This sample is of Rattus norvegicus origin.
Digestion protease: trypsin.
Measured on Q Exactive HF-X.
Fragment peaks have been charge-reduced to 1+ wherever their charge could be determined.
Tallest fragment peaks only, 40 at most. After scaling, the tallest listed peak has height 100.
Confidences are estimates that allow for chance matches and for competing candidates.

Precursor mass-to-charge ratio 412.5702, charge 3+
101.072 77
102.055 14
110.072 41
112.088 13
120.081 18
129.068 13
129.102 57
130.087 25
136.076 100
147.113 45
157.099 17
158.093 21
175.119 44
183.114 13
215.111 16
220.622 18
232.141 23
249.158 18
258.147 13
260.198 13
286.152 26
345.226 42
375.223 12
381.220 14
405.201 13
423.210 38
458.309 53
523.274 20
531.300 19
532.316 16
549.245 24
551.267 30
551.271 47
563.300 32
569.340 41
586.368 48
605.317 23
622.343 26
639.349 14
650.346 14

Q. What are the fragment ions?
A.
175.119,y(1)
232.141,y(2)
345.226,y(3)
458.309,y(4)
586.368,y(5)
286.152,b(2)
423.210,b(3)
551.267,b(4)
650.346,b(5)
531.300,b(9)++
158.093,y(1)-NH3
215.111,y(2)-NH3
569.340,y(5)-NH3
405.201,b(3)-H2O
102.055,a(1)
523.274,a(4)
622.343,a(5)
101.072,imm Q
110.072,imm H
112.088,imm R-NH3

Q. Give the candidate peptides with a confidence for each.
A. ERHQVQLLGR (very high)

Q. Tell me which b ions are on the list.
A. b2, b3, b4, b5 and b9.